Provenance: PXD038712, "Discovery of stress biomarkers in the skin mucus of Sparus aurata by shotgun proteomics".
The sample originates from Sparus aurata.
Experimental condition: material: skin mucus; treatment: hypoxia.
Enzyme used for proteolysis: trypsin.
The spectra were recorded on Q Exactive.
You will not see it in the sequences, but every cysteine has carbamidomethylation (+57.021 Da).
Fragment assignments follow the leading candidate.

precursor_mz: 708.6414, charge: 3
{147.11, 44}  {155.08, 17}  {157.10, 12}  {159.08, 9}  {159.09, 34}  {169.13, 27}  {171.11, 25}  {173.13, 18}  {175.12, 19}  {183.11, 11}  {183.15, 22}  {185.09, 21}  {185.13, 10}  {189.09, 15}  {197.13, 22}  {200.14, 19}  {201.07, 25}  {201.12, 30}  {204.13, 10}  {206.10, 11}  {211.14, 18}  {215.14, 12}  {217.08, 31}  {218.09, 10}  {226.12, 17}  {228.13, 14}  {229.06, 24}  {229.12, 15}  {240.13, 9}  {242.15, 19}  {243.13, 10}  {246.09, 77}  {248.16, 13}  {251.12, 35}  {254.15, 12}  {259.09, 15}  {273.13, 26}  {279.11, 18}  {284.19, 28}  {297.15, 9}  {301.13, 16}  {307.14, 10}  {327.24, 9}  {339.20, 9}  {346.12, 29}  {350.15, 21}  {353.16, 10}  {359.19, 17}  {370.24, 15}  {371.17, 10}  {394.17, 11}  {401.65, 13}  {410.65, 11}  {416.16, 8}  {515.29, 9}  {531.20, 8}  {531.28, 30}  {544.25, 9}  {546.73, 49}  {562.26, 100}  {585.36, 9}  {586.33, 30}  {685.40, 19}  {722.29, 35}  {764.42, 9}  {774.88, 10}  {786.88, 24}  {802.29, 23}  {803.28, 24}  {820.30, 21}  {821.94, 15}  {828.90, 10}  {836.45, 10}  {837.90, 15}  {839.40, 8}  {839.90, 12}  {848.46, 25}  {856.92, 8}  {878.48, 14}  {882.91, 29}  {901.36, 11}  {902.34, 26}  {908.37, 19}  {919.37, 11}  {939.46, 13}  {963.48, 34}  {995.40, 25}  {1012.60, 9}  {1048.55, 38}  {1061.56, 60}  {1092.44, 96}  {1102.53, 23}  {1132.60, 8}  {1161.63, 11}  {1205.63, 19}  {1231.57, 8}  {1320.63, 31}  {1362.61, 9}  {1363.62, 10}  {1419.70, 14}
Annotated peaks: y1 +K = 147.11 | y2 +C = 307.14 | y3 +S = 394.17 | y5 +PA = 562.26 | y6 +C = 722.29 | y7 +W = 908.37 | y8 +S = 995.40 | y9++ +P = 546.73 | b2 +NW = 301.13 | b7 = 820.30 | b8 +V = 919.37 | y5-H2O = 544.25 | b7-H2O = 802.29 | b7-NH3 = 803.28 | b8-H2O = 901.36 | b8-NH3 = 902.34 | a2 = 273.13 | internal PSW-H2O = 353.16 | internal PSW = 371.17 | internal CPAS = 416.16 | internal PSWC = 531.20 | immonium W = 159.09
Leading candidate: NWGCSNTVIPSWCPASCK (99%)
Theoretical neutral mass: 2122.9023 Da | Share of listed intensity explained: 26% | Backbone bonds with an ion: 11 of 17 | Protein match: Cysteine rich secretory protein 3 (CRISP3, A0A671VSM2) | Location: 228-245 | Measured neutral mass: 2122.902 Da
Probable co-eluting peptide: MNLSEEVDLEDYVARPDK, 3+, precursor 708.34. Ions: b2 = 246.09 | y3 = 359.19 | y4 = 515.29 | y5 = 586.33 | y6 = 685.40 | y7 = 848.46 | y8 = 963.48 | y11 = 1320.63 | y12 = 1419.70